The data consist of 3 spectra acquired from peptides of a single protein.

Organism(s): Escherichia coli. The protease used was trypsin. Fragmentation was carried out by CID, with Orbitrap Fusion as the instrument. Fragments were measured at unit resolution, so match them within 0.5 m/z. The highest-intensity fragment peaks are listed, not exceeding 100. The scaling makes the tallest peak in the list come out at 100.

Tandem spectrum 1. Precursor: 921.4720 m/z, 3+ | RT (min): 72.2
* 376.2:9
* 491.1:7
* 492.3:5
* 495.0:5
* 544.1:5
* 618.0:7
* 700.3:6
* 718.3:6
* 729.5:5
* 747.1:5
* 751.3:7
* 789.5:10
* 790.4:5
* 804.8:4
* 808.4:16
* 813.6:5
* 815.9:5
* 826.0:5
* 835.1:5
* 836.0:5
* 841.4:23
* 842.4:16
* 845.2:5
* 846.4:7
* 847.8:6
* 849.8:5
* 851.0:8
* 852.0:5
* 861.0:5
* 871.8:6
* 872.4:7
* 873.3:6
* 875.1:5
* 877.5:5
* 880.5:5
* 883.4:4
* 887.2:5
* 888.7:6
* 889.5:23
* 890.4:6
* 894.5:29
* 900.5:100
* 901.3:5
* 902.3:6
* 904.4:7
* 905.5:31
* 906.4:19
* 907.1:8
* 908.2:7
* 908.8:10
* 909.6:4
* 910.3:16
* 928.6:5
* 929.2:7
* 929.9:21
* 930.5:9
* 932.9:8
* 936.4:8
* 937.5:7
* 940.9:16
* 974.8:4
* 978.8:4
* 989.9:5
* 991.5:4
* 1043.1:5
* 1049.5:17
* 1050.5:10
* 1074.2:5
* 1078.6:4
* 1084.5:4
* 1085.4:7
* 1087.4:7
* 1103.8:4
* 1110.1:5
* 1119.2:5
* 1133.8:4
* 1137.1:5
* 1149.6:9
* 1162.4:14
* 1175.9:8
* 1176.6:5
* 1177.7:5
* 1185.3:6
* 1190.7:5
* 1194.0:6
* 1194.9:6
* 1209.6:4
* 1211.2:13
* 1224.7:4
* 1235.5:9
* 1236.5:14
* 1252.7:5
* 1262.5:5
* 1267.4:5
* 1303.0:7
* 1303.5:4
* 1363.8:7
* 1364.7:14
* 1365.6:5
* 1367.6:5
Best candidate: [TMT6plex]-ITESEFLWQHNQDPM[Oxidation]AVDK[TMT6plex] (prob. 0.99)
Annotation: 376.2 [y1], 808.4 [y5], 905.5 [y6], 1262.5 [y9], 700.3 [y10²⁺], 789.5 [b5], 936.4 [b6], 1049.5 [b7], 1235.5 [b8], 929.9 [b13²⁺], 1194.0 [b18²⁺], 906.4 [y6 M+1], 1050.5 [b7 M+1]

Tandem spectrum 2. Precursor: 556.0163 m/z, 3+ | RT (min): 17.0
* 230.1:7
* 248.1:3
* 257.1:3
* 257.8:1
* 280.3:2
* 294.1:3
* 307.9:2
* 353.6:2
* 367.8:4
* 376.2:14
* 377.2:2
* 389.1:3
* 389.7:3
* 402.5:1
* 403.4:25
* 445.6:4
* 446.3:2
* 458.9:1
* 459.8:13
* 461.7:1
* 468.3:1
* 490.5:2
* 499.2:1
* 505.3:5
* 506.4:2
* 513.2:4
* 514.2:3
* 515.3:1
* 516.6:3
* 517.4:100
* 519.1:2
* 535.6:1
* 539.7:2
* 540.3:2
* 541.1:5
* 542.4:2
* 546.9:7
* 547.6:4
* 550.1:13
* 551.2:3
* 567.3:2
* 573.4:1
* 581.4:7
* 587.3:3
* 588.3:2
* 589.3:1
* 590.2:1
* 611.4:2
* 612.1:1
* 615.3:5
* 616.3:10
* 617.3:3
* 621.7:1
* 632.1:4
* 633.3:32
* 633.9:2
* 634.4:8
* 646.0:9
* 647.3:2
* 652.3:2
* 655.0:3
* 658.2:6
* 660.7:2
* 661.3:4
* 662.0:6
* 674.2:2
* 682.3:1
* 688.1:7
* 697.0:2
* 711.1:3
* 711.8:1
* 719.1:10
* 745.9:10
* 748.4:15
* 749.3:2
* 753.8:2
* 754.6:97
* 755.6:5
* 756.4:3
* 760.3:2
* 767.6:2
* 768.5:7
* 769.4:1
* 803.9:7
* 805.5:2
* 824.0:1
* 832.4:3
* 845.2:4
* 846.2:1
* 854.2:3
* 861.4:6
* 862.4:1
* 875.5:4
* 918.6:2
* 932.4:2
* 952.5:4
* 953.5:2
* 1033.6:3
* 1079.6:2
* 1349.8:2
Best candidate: [TMT6plex]-K[TMT6plex]FAIDQEK[TMT6plex] (prob. 0.99)
Annotation: 376.2 [y1], 505.3 [y2], 633.3 [y3], 748.4 [y4], 861.4 [y5], 540.3 [y7²⁺], 587.3 [b1], 367.8 [b2²⁺], 403.4 [b3²⁺], 459.8 [b4²⁺], 1033.6 [b5], 517.4 [b5²⁺], 581.4 [b6²⁺], 646.0 [b7²⁺], 615.3 [y3-H2O], 616.3 [y3-NH3], 550.1 [prec-H2O³⁺], 377.2 [y1 M+1], 506.4 [y2 M+1], 617.3 [y3-NH3 M+1], 749.3 [y4 M+1], 862.4 [y5 M+1]

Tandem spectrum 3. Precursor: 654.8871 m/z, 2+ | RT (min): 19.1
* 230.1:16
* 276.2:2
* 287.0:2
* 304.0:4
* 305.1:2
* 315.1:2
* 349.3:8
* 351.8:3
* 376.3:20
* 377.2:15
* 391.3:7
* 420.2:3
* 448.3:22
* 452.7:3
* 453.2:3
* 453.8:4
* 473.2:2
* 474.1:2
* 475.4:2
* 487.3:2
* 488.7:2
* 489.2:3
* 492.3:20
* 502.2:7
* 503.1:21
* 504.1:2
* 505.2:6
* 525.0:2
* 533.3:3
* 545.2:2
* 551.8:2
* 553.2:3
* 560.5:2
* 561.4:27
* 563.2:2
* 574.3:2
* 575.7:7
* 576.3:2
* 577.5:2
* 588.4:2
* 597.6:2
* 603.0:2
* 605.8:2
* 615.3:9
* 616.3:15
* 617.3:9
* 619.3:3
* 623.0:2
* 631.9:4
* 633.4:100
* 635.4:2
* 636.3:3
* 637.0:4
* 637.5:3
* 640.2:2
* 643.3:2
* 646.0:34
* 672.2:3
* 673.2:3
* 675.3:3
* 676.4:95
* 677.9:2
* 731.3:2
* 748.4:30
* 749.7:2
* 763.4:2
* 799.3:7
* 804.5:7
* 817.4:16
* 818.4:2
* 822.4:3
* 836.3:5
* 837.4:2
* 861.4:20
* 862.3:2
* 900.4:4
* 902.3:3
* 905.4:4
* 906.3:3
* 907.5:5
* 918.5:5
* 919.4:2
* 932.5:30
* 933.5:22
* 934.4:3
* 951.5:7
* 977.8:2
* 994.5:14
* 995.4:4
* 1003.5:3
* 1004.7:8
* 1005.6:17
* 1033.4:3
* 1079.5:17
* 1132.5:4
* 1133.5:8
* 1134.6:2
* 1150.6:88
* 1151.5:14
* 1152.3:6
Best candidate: [TMT6plex]-FAIDQEK[TMT6plex] (prob. 0.99)
Annotation: 376.3 [y1], 633.4 [y3], 748.4 [y4], 861.4 [y5], 932.5 [y6], 448.3 [b2], 561.4 [b3], 676.4 [b4], 804.5 [b5], 933.5 [b6], 615.3 [y3-H2O], 616.3 [y3-NH3], 349.3 [a1], 533.3 [a3], 646.0 [prec-H2O²⁺], 862.3 [y5 M+1], 934.4 [b6 M+1]

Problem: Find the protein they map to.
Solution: Transaldolase B (talB, P0A871).

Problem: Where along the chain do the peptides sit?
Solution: ITESEFLWQHNQDPMAVDK (276-294), KFAIDQEK (301-308), FAIDQEK (302-308).

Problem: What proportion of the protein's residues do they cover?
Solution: Residue count: 27 covered of 317 total (9%).